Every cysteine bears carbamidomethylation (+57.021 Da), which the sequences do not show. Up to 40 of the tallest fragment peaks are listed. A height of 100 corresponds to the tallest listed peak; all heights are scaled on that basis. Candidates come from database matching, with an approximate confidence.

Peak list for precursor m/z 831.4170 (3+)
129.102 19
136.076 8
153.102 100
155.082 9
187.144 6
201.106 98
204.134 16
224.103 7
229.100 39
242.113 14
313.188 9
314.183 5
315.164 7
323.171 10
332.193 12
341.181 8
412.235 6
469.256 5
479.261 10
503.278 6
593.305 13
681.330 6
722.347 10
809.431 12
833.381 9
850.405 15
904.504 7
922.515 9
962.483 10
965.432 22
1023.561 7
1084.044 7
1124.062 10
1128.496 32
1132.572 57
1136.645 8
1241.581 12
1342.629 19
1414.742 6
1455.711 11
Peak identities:
mz,ion
204.134,y2
332.193,y3
479.261,y4
593.305,y5
722.347,y6
850.405,y7
965.432,y8
1128.496,y9
1241.581,y10
1342.629,y11
1455.711,y12
962.483,y16++
1084.044,y19++
1132.572,y20++
229.100,b2
129.102,y1-H2O
314.183,y3-H2O
315.164,y3-NH3
833.381,y7-NH3
1124.062,y20-NH3++
201.106,a2
155.082,internal-PG
224.103,internal-PGS-H2O
242.113,internal-PGS
341.181,internal-PGSV
412.235,internal-PWK
469.256,internal-GPWK
136.076,Imm-Y
Best hit: PMPGSVGPWKITIYDQENFQGK - 0.99
Modified residues: none
Molecular formula: C114H170N28O33S
Error: +3.4 ppm
Explained intensity: 72%
Bonds covered: 14 of 21
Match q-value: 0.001
Precursor neutral mass: 2491.229 Da
Order not shown by the fragments: P1-M2, G4-V6, G7-K10, G21-K22

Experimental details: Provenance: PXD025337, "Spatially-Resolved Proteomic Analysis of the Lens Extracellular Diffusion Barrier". The sample was prepared from Bos taurus. Recorded for this sample: material: lens cortex (laser capture microdissected). Proteolytic enzyme: trypsin. How were the spectra acquired? On Q Exactive Plus, using HCD.